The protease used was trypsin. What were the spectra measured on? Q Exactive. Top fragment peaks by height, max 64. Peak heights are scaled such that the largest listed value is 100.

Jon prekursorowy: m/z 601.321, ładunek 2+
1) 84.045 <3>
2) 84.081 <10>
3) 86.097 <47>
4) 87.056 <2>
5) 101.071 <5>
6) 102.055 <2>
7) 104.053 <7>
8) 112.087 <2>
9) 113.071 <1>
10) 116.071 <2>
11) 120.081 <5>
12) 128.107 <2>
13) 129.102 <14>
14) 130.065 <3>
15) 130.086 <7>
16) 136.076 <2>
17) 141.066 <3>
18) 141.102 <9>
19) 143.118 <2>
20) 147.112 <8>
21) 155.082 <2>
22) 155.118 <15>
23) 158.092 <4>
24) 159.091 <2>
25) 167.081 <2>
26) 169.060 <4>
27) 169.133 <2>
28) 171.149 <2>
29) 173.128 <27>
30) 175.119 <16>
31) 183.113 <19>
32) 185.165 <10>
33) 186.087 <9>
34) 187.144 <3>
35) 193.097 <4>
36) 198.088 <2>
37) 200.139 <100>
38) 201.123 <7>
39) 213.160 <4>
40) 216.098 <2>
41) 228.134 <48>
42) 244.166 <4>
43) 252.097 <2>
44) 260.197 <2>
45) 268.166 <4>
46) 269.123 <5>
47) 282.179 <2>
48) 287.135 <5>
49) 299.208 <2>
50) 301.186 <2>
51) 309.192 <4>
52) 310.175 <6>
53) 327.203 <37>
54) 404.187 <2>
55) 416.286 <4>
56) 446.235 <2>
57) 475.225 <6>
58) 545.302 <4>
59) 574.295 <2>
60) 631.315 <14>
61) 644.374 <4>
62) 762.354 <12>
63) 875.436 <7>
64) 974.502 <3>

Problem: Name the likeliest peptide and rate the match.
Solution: NIVIMGVANDR - firm

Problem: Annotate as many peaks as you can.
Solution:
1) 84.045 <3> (unknown)
2) 84.081 <10> (unknown)
3) 86.097 <47> (Imm-L/I)
4) 87.056 <2> (a1)
5) 101.071 <5> (unknown)
6) 102.055 <2> (unknown)
7) 104.053 <7> (Imm-M)
8) 112.087 <2> (Imm-R-NH3)
9) 113.071 <1> (unknown)
10) 116.071 <2> (unknown)
11) 120.081 <5> (unknown)
12) 128.107 <2> (unknown)
13) 129.102 <14> (unknown)
14) 130.065 <3> (unknown)
15) 130.086 <7> (unknown)
16) 136.076 <2> (unknown)
17) 141.066 <3> (unknown)
18) 141.102 <9> (unknown)
19) 143.118 <2> (unknown)
20) 147.112 <8> (unknown)
21) 155.082 <2> (unknown)
22) 155.118 <15> (unknown)
23) 158.092 <4> (y1-NH3)
24) 159.091 <2> (unknown)
25) 167.081 <2> (unknown)
26) 169.060 <4> (unknown)
27) 169.133 <2> (unknown)
28) 171.149 <2> (unknown)
29) 173.128 <27> (unknown)
30) 175.119 <16> (y1)
31) 183.113 <19> (unknown)
32) 185.165 <10> (internal IV-CO)
33) 186.087 <9> (internal AN)
34) 187.144 <3> (unknown)
35) 193.097 <4> (unknown)
36) 198.088 <2> (unknown)
37) 200.139 <100> (a2)
38) 201.123 <7> (unknown)
39) 213.160 <4> (internal IV)
40) 216.098 <2> (unknown)
41) 228.134 <48> (b2)
42) 244.166 <4> (unknown)
43) 252.097 <2> (unknown)
44) 260.197 <2> (unknown)
45) 268.166 <4> (unknown)
46) 269.123 <5> (unknown)
47) 282.179 <2> (unknown)
48) 287.135 <5> (unknown)
49) 299.208 <2> (a3)
50) 301.186 <2> (unknown)
51) 309.192 <4> (b3-H2O)
52) 310.175 <6> (b3-NH3)
53) 327.203 <37> (b3)
54) 404.187 <2> (y3)
55) 416.286 <4> (unknown)
56) 446.235 <2> (unknown)
57) 475.225 <6> (y4)
58) 545.302 <4> (unknown)
59) 574.295 <2> (y5)
60) 631.315 <14> (y6)
61) 644.374 <4> (unknown)
62) 762.354 <12> (y7)
63) 875.436 <7> (y8)
64) 974.502 <3> (y9)